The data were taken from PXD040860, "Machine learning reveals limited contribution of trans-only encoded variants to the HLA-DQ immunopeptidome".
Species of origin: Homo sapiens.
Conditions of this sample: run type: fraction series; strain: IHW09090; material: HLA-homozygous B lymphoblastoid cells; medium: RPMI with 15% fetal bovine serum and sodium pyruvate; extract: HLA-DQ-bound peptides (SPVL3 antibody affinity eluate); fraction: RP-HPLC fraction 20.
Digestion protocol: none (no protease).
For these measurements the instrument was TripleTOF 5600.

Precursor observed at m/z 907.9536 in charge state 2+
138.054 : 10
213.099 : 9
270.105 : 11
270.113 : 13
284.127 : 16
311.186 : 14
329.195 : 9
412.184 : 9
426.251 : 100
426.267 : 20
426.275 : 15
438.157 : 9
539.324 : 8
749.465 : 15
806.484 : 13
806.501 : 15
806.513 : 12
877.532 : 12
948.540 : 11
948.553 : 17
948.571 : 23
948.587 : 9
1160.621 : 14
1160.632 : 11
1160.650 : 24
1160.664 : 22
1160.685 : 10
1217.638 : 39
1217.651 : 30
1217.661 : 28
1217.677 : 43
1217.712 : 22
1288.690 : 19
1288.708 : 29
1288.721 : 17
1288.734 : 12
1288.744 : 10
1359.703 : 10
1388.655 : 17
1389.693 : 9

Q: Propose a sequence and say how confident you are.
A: DAGPDAAGPDAAGPLLPGRP - confident

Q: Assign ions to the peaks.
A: 329.195 (y3) | 426.251 (y4) | 539.324 (y5) | 749.465 (y7) | 806.484 (y8) | 877.532 (y9) | 948.571 (y10) | 1160.650 (y12) | 1217.661 (y13) | 1288.708 (y14) | 1389.693 (b16) | 311.186 (y3-18) | 438.157 (b5-18) | 284.127 (int PDA) | 412.184 (int PDAAG)

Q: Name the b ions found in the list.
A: b16.

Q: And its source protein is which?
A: Carboxypeptidase D (CPD, O75976), residues 111 to 130.